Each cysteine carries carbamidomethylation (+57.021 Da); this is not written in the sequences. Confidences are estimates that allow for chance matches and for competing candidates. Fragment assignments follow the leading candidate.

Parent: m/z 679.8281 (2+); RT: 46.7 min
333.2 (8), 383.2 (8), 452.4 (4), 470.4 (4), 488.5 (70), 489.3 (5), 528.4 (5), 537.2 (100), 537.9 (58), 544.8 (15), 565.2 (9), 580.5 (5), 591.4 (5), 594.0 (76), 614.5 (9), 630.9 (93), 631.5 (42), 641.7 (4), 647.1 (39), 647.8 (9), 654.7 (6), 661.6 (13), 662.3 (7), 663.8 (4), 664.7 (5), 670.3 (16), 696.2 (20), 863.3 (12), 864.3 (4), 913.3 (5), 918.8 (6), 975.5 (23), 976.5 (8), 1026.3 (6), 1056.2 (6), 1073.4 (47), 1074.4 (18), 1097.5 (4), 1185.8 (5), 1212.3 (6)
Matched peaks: {"333.2": "y2", "383.2": "b4", "470.4": "y3", "488.5": "y8-H3PO4++ or y7++", "537.2": "y8++", "544.8": "y9-H3PO4++", "565.2": "b6-H3PO4", "580.5": "y10-H3PO4++", "594.0": "y9++", "630.9": "precursor-H3PO4++", "662.3": "b7-H3PO4", "696.2": "y5", "863.3": "y6", "864.3": "y6 M+1", "975.5": "y8-H3PO4", "1026.3": "b9", "1073.4": "y8", "1074.4": "y8 M+1", "1212.3": "b10"}
Match: TALPLS[+79.9663]PEHWK
Estimated confidence: 99%
PTMs: phosphorylation on S6
Formula: C60H92N15O19P
Error: -1.1 ppm
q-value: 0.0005
Protein's organism: Mus musculus

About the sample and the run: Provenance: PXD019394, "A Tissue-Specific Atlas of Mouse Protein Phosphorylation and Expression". The sample material stems from Mus musculus. Recorded for this sample: run type: fraction series; material: testis; extract: phosphopeptides, SCX-IMAC enrichment; fraction: 8. Protein digestion was performed with trypsin. Instrument and fragmentation method: LTQ Orbitrap, CID. Fragments were measured at unit resolution, so match them within 0.5 m/z.